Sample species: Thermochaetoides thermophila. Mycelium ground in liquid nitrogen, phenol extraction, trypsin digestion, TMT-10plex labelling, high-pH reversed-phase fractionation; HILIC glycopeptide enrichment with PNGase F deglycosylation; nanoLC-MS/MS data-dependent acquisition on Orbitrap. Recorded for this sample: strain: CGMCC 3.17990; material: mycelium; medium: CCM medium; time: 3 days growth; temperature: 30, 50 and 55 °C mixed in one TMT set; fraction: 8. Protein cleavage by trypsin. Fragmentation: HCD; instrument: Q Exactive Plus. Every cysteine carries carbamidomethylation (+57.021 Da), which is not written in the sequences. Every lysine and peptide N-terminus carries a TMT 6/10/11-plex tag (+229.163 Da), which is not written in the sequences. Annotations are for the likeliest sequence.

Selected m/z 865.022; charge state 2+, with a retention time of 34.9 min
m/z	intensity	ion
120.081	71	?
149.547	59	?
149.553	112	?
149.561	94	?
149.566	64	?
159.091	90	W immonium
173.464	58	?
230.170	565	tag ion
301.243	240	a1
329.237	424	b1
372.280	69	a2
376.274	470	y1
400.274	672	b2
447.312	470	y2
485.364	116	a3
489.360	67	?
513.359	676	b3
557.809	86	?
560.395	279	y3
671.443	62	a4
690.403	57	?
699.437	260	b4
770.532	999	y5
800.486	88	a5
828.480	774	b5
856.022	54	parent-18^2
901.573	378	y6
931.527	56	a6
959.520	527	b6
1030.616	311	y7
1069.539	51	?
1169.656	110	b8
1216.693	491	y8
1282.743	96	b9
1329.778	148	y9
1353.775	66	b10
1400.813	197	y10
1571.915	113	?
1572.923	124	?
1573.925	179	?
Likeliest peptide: VAIWEMPLLAK
Match probability: 99%
Runners-up: -
Chemical formula: C77[13C]8H139N15[15N]2O18S
Calculated mass: 1728.0414 Da
Residues the ladder does not order: P7-L8